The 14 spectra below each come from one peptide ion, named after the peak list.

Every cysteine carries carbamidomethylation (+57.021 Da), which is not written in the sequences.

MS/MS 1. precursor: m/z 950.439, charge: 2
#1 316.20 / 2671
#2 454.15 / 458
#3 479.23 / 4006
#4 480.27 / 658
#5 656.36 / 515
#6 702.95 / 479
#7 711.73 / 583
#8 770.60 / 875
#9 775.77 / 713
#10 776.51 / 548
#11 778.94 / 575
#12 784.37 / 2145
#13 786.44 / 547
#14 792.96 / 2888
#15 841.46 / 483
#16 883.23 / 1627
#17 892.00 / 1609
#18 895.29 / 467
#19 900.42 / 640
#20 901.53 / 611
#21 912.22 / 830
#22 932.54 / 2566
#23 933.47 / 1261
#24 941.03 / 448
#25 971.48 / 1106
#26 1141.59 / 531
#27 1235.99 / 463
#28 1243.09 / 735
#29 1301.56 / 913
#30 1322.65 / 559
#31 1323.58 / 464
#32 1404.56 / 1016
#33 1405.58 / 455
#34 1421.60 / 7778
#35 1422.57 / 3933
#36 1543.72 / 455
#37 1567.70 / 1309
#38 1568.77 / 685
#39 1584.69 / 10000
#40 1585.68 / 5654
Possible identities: {"NQNNQCGIANHAVYPTV": 0.99}
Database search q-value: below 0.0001
Order not fixed by the main ion series: N1-N3, N4-Q5, G7-I8, H11-A12
Annotation: 316.20: y3, 479.23: y4, 786.44: y7, 900.42: y8, 971.48: y9, 1141.59: y11, 1301.56: y12, 1543.72: y14, 1322.65: b12, 1421.60: b13, 1584.69: b14, 792.96: b14++, 841.46: b15++, 892.00: b16++, 454.15: b4-NH3, 912.22: b8-NH3, 1404.56: b13-NH3, 1567.70: b14-NH3, 480.27: y4 isotope, 1323.58: b12 isotope, 1405.58: b13-NH3 isotope, 1422.57: b13 isotope, 1568.77: b14-NH3 isotope, 1585.68: b14 isotope

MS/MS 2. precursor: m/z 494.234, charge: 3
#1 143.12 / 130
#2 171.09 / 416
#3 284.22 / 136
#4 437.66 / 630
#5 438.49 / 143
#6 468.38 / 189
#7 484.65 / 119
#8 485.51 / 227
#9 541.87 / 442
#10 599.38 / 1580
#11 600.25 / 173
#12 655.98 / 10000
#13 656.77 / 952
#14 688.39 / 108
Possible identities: {"AVLDFEDDSGEKR": 0.90}
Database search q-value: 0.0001
Order not fixed by the main ion series: A1-V2, F5-R13
Annotation: 541.87: y9++, 599.38: y10++, 655.98: y11++, 437.66: y11+++, 171.09: b2, 284.22: b3

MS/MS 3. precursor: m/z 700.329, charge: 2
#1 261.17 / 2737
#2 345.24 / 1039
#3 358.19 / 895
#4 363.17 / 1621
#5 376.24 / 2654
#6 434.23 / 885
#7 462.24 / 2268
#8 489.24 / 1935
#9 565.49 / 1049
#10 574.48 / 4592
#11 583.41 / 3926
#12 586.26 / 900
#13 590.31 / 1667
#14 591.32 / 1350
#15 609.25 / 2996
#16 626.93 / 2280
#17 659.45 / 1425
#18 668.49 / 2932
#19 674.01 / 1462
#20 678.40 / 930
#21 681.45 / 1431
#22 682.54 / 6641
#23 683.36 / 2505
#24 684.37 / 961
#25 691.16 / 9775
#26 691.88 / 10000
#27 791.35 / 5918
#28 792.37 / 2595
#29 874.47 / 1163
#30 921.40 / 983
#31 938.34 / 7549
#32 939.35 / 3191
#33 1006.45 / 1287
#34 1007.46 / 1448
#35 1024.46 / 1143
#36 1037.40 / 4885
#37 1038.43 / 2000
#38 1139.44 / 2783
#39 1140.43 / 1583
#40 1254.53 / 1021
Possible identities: {"FSQVM[+15.9949]SNTLDNK": 0.99}
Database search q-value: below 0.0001
Order not fixed by the main ion series: S6-N7, N11-K12
Annotation: 261.17: y2, 376.24: y3, 489.24: y4, 590.31: y5, 791.35: y7, 938.34: y8, 1037.40: y9, 583.41: y10++, 626.93: y11++, 363.17: b3, 462.24: b4, 609.25: b5, 1024.46: b9, 1139.44: b10, 358.19: y3-H2O, 921.40: y8-NH3, 574.48: y10-H2O++, 345.24: b3-H2O, 1006.45: b9-H2O, 1007.46: b9-NH3, 434.23: a4, 691.16: p-H2O++, 939.35: y8 isotope, 1038.43: y9 isotope, 1140.43: b10 isotope

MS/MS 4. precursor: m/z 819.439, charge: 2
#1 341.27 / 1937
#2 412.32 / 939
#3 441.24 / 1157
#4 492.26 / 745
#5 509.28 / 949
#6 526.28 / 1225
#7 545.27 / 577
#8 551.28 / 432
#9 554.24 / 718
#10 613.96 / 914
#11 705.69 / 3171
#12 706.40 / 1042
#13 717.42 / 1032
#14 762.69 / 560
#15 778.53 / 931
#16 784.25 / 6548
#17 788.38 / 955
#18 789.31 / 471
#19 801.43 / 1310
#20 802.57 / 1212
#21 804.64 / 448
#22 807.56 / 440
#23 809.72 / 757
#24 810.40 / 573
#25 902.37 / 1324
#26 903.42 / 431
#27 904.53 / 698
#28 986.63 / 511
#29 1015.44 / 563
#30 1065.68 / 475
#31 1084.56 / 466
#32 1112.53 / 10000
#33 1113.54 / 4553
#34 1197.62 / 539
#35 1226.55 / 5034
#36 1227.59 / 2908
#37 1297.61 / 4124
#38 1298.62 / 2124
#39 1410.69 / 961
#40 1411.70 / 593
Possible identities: {"NLLANPINAYLYMK": 0.99}
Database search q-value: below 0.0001
Order not fixed by the main ion series: N1-L2, Y12-K14
Annotation: 441.24: y3, 554.24: y4, 717.42: y5, 788.38: y6, 902.37: y7, 1015.44: y8, 1112.53: y9, 1226.55: y10, 613.96: y10++, 1297.61: y11, 1410.69: y12, 705.69: y12++, 341.27: b3, 412.32: b4, 526.28: b5, 1084.56: b10, 1197.62: b11, 509.28: b5-NH3, 904.53: b9-NH3, 810.40: p-H2O++, 789.31: y6 isotope, 1113.54: y9 isotope, 1227.59: y10 isotope, 1298.62: y11 isotope, 1411.70: y12 isotope

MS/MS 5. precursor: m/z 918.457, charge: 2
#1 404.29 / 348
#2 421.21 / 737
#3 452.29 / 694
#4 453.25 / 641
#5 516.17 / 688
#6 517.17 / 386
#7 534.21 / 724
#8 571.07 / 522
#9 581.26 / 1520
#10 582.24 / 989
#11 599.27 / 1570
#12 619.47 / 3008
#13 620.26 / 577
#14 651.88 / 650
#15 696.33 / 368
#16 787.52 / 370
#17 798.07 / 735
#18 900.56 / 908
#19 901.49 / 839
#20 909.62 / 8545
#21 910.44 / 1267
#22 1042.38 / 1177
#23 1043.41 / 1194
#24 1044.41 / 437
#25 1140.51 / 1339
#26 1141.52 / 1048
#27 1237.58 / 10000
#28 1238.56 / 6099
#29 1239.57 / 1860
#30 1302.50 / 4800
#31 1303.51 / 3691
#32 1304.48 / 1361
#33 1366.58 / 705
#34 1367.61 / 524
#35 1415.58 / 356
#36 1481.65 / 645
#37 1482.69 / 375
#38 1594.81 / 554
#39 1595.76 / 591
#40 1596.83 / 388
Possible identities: {"QILDEPPPSYESLYGK": 0.90}
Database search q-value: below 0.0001
Order not fixed by the main ion series: Q1-I2, P8-K16
Annotation: 1043.41: y9, 1237.58: y11, 619.47: y11++, 1366.58: y12, 1481.65: y13, 1594.81: y14, 798.07: y14++, 599.27: b5, 452.29: b4-H2O, 581.26: b5-H2O, 1140.51: y10 or b10, 909.62: p-H2O++, 1044.41: y9 isotope, 1238.56: y11 isotope, 1367.61: y12 isotope, 1482.69: y13 isotope, 1595.76: y14 isotope

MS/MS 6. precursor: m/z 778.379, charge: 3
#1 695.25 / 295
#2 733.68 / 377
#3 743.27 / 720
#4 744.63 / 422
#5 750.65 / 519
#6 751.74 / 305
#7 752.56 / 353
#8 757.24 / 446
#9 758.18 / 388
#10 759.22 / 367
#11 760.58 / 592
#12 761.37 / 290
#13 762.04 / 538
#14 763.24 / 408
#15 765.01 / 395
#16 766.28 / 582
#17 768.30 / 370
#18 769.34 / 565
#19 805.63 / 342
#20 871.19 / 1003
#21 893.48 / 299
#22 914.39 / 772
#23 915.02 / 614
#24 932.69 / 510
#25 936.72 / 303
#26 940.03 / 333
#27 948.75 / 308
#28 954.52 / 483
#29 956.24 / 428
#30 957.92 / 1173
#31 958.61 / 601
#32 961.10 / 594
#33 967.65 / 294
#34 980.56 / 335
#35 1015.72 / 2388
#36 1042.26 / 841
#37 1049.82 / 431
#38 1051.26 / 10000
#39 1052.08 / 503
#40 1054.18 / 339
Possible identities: {"TMADSSYDMEVQTLMTLLKR": 0.90}
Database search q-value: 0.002
Order not fixed by the main ion series: T1-M2, S5-R20
Annotation: 957.92: y16++, 1015.72: y17++, 1051.26: y18++, 1042.26: y18-H2O++, 871.19: y14++ or b8

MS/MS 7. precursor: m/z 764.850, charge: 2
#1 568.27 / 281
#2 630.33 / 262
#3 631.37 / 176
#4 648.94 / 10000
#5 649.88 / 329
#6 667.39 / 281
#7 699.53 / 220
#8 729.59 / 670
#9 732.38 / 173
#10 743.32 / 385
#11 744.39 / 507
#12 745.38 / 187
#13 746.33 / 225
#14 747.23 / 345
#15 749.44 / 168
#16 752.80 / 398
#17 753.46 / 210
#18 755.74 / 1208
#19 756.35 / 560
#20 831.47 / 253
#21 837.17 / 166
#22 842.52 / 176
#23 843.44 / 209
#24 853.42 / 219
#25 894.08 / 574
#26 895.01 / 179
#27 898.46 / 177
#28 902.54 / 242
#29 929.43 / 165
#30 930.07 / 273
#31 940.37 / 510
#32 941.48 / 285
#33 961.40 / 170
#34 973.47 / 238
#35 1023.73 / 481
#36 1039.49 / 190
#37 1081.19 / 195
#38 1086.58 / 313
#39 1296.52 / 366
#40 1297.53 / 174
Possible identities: {"MTPCVSWVYETR": 0.99}
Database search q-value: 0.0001
Order not fixed by the main ion series: P3-V5, Y9-R12
Annotation: 568.27: y4, 667.39: y5, 853.42: y6, 940.37: y7, 1296.52: y10, 648.94: y10++, 699.53: y11++, 961.40: b8, 755.74: p-H2O++, 941.48: y7 isotope, 1297.53: y10 isotope

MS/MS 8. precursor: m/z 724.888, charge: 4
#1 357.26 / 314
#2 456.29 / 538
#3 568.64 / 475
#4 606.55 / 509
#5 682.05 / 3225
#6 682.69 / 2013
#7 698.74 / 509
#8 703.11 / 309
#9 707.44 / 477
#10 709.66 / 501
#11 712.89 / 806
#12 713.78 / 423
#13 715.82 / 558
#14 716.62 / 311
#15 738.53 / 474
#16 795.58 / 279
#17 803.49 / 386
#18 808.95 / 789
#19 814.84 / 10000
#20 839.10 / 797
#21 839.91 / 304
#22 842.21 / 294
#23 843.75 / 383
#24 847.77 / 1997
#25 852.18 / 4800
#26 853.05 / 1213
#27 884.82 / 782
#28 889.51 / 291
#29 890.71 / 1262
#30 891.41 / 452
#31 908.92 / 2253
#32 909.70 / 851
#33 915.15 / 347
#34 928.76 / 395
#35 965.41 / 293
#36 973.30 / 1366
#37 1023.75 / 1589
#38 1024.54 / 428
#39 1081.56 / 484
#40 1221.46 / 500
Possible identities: {"INEVPANITELPNLEHLNLFNNHIK": 0.90}
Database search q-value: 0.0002
Order not fixed by the main ion series: I1-N2, P5-N7, N13-K25
Annotation: 803.49: y13++, 852.18: y14++, 908.92: y15++, 973.30: y16++, 1023.75: y17++, 682.69: y17+++, 1221.46: y21++, 814.84: y21+++, 847.77: y22+++, 890.71: y23+++, 357.26: b3, 456.29: b4, 738.53: b7, 1081.56: b10

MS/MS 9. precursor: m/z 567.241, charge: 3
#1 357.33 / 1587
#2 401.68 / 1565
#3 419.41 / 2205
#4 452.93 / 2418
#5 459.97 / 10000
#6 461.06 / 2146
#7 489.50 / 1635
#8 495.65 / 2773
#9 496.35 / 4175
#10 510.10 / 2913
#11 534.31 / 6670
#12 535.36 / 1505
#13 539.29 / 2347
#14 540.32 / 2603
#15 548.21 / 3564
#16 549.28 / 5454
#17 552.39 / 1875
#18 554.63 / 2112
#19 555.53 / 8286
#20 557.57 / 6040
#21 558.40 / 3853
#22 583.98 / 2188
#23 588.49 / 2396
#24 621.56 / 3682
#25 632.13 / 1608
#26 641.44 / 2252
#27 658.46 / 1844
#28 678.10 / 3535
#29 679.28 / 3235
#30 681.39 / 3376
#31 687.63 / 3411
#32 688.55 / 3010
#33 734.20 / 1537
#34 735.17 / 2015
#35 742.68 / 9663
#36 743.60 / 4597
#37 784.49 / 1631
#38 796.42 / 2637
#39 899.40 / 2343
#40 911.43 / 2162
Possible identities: {"EREENMDDFDLMR": 0.99}
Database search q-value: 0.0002
Order not fixed by the main ion series: E1-N5, L11-R13
Annotation: 419.41: y3, 534.31: y4, 681.39: y5, 796.42: y6, 911.43: y7, 658.46: b5, 452.93: b7++, 510.10: b8++, 583.98: b9++, 641.44: b10++, 535.36: y4 isotope

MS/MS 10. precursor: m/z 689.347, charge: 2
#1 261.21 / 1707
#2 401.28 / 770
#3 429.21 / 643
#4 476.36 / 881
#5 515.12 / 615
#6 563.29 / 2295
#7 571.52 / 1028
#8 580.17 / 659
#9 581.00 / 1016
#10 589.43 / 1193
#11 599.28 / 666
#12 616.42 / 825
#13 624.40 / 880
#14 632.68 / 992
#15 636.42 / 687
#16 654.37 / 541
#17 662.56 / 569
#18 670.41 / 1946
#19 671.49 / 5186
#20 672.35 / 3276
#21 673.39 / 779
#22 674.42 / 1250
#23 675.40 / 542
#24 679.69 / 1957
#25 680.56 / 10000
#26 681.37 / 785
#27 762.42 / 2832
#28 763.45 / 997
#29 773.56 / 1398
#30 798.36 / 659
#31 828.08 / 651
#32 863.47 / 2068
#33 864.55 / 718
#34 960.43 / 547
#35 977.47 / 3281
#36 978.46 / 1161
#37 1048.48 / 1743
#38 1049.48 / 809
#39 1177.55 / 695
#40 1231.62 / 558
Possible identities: {"LSEANTAQSTLDK": 0.99}
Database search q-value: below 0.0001
Order not fixed by the main ion series: A7-Q8, T10-D12
Annotation: 476.36: y4, 563.29: y5, 762.42: y7, 863.47: y8, 977.47: y9, 1048.48: y10, 1177.55: y11, 589.43: y11++, 632.68: y12++, 401.28: b4, 515.12: b5, 616.42: b6, 1231.62: b12, 674.42: y6-NH3, 960.43: y9-NH3, 599.28: b6-NH3, 670.41: b7-NH3, 798.36: b8-NH3, 680.56: p-H2O++, 675.40: y6-NH3 isotope, 763.45: y7 isotope, 864.55: y8 isotope, 978.46: y9 isotope, 1049.48: y10 isotope

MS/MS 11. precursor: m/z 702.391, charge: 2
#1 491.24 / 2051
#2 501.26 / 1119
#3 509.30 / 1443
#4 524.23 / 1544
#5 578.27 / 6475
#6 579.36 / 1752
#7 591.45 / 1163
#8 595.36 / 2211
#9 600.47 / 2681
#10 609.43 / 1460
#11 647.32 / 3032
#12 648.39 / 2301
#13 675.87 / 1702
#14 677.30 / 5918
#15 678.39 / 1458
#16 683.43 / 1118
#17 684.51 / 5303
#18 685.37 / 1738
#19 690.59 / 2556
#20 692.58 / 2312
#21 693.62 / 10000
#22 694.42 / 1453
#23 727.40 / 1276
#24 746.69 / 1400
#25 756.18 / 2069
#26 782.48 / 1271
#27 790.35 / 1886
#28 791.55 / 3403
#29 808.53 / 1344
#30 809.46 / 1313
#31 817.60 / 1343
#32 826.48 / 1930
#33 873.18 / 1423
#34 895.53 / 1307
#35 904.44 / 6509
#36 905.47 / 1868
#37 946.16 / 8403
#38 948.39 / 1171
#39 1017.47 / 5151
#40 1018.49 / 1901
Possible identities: {"VSSIINLVSNTEK": 0.99}
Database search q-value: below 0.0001
Order not fixed by the main ion series: V1-S2, S3-I4, N10-K13
Annotation: 491.24: y4, 578.27: y5, 677.30: y6, 790.35: y7, 904.44: y8, 1017.47: y9, 509.30: y9++, 609.43: y11++, 727.40: b7, 826.48: b8, 808.53: b8-H2O, 895.53: b9-H2O, 693.62: p-H2O++, 579.36: y5 isotope, 678.39: y6 isotope, 905.47: y8 isotope, 1018.49: y9 isotope

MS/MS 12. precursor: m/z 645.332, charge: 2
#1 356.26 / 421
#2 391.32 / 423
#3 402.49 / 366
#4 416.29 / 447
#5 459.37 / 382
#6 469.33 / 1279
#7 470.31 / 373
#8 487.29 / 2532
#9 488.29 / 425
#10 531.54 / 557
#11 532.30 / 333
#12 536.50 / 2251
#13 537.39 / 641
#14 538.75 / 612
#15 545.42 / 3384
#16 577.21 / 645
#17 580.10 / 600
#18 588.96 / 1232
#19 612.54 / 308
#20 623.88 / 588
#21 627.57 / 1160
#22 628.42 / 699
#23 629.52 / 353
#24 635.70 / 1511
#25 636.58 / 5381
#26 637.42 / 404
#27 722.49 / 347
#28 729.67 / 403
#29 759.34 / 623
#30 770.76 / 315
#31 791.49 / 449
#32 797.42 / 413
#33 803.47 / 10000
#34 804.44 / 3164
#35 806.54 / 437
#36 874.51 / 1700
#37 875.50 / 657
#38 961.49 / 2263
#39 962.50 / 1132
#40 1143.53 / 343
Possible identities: {"ISQSAPEWMLK": 0.99}
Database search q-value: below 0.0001
Order not fixed by the main ion series: P6-E7, M9-L10
Annotation: 391.32: y3, 577.21: y4, 803.47: y6, 402.49: y6++, 874.51: y7, 961.49: y8, 545.42: y9++, 588.96: y10++, 416.29: b4, 487.29: b5, 1143.53: b10, 536.50: y9-H2O++, 469.33: b5-H2O, 459.37: a5, 636.58: p-H2O++, 488.29: b5 isotope, 804.44: y6 isotope, 875.50: y7 isotope, 962.50: y8 isotope

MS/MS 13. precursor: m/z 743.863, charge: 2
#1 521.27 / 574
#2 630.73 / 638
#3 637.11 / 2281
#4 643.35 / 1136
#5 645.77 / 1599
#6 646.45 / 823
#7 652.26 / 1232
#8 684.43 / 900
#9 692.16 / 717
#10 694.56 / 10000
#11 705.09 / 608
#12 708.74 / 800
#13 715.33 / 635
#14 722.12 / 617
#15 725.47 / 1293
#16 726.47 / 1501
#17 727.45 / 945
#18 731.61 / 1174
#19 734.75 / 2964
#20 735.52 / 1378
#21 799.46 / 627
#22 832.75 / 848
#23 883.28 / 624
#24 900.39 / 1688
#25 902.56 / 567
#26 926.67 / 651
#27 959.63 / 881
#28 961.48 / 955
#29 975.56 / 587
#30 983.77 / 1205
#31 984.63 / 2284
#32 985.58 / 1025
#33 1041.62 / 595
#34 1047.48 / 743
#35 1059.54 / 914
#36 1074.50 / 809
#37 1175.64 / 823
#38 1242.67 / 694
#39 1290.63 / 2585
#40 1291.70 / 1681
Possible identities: {"VPPMCVQVQWDK": 0.90}
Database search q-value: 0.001
Order not fixed by the main ion series: P3-C5, Q7-K12
Annotation: 902.56: y7, 1290.63: y10, 645.77: y10++, 694.56: y11++, 684.43: b6, 734.75: p-H2O++, 1291.70: y10 isotope

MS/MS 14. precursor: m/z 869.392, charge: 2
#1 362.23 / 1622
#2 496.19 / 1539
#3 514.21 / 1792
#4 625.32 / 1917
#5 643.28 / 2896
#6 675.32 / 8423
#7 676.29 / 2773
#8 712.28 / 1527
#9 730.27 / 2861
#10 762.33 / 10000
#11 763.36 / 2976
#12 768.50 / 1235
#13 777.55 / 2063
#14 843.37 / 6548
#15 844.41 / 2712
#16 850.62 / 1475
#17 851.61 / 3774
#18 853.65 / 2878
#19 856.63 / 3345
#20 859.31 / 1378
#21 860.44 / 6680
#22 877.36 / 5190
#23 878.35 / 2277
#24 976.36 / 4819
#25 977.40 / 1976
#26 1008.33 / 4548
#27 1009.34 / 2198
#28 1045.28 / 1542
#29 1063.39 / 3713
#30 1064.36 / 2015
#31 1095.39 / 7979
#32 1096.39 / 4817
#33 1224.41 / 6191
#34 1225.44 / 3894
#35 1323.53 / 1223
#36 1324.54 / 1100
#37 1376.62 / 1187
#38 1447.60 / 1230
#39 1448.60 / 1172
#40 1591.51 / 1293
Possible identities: {"ALTEVESMDSPSEAGSK": 0.99}
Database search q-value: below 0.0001
Order not fixed by the main ion series: A1-L2, T3-E4, P11-E13, G15-S16
Annotation: 362.23: y4, 675.32: y7, 762.33: y8, 877.36: y9, 1008.33: y10, 1095.39: y11, 1224.41: y12, 1323.53: y13, 777.55: y15++, 514.21: b5, 643.28: b6, 730.27: b7, 976.36: b9, 1063.39: b10, 1376.62: b13, 1447.60: b14, 1591.51: b16, 859.31: y9-H2O, 768.50: y15-H2O++, 496.19: b5-H2O, 625.32: b6-H2O, 712.28: b7-H2O, 843.37: b8-H2O, 860.44: p-H2O++, 676.29: y7 isotope, 763.36: y8 isotope, 844.41: b8-H2O isotope, 878.35: y9 isotope, 977.40: b9 isotope, 1009.34: y10 isotope, 1064.36: b10 isotope, 1096.39: y11 isotope, 1225.44: y12 isotope, 1324.54: y13 isotope, 1448.60: b14 isotope

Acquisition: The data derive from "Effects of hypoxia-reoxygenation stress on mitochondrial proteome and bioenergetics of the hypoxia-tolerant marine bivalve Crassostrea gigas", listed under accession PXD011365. Organism of origin: Magallana gigas. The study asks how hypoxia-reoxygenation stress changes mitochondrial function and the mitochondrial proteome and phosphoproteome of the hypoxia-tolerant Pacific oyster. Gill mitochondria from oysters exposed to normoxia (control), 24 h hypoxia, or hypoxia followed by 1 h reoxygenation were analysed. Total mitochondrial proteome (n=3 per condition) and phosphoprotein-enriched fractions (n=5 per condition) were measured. Conditions of this sample: material: gill mitochondria; extract: phosphoprotein-enriched mitochondrial proteins. The proteins were cleaved with trypsin. MS2 resolution: low (0.5 m/z tolerance).